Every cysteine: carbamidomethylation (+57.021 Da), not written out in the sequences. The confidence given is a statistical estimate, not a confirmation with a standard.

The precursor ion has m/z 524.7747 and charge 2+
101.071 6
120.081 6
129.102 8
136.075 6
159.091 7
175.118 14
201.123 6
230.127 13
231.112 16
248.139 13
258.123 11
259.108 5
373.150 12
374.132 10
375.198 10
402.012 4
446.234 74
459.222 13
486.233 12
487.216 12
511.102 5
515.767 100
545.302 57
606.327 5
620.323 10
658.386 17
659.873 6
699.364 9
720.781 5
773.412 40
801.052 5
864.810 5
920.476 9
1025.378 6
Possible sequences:
* QFDLVAAER, high
Error: -0.1 ppm | Share of listed intensity explained: 76% | Bond coverage: 7 of 8 | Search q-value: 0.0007
Fragment matches: 175.118: y1, 375.198: y3, 446.234: y4, 545.302: y5, 658.386: y6, 773.412: y7, 920.476: y8, 258.123: b2-H2O, 259.108: b2-NH3, 373.150: b3-H2O, 374.132: b3-NH3, 486.233: b4-H2O, 487.216: b4-NH3, 101.071: a1, 248.139: a2, 515.767: prec-H2O 2+, 120.081: immonium F

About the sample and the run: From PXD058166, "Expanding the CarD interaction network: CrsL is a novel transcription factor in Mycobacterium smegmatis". organism=Mycolicibacterium smegmatis. The protein sample was treated with trypsin for digestion. Fragmentation: HCD; instrument: Orbitrap Fusion Lumos.